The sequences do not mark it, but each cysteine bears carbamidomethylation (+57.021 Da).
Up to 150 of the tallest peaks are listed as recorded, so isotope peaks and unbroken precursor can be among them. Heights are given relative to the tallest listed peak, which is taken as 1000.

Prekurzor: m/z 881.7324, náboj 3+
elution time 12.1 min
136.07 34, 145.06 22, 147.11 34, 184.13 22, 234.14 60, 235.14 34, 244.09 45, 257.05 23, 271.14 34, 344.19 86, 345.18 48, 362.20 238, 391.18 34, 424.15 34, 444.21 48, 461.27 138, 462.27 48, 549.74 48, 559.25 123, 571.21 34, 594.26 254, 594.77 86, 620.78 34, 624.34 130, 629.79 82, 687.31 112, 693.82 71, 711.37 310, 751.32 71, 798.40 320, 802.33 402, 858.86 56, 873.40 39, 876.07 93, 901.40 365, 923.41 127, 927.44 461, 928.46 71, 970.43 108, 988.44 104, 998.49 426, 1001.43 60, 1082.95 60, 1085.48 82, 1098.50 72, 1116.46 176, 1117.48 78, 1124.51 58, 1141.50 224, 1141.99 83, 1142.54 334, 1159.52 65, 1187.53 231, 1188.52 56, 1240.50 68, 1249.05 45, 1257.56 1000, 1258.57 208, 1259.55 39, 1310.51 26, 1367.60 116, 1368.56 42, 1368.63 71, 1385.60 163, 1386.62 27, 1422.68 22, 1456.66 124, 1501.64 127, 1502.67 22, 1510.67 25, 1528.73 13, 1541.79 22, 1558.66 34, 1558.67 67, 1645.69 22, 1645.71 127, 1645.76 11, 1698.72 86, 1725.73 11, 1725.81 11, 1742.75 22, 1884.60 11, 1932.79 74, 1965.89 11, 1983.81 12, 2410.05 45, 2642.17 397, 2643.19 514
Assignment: DRTGEQDVSQAAQDGSAESSYVQSK [99%]
Chemical formula: C105H167N33O47; Theoretical neutral mass: 2642.1692 Da; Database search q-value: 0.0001; Observed mass: 2642.175 Da
Fragment ions: 1257.56 is y12 | 2643.19 is p | 927.44 is y8 | 998.49 is y9 | 802.33 is b7 | 901.40 is b8 | 1142.54 is y11 | 798.40 is y7 | 711.37 is y6 | 594.26 is b11^2 | 362.20 is y3 | 1187.53 is b11 | 1141.50 is b22^2 | 1385.60 is y13 | 461.27 is y4 | 624.34 is y5 | 923.41 is b18^2 | 1501.64 is b14 | 1645.71 is b16 | 1456.66 is y14 | 559.25 is b5 | 1367.60 is y13-H2O | 687.31 is b6 | 970.43 is b9-H2O | 988.44 is b9 | 876.07 is p-NH3^3 | 344.19 is y3-H2O | 1698.72 is b17-H2O | 629.79 is b12^2 | 1932.79 is b19 | 1098.50 is b10-H2O | 1368.63 is b13-H2O | 693.82 is b13^2 | 751.32 is b14^2 | 1240.50 is b24-NH3^2 | 1558.67 is b15 | 234.14 is y2 | 1001.43 is b20-H2O^2 | 1082.95 is b21-H2O^2 | 1124.51 is y11-H2O | 858.86 is b17^2 | 1188.52 is b11 iso1 | 345.18 is a3 | 549.74 is b10-H2O^2 | 2410.05 is b23 | 1249.05 is b24^2 | 136.07 is Y immonium | 147.11 is y1 | 620.78 is b12-H2O^2 | 1510.67 is y15-NH3 | 145.06 is int. GS | 1742.75 is y17 | 1725.73 is y17-NH3

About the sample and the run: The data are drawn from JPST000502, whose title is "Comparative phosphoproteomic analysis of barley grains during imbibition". The sample: organism: Hordeum vulgare; strain: Golden Promise; material: embryo; extract: phosphopeptide enrichment (HAMMOC, titania). The proteins had been digested by trypsin. The mass spectrometer used for acquisition was TripleTOF 5600.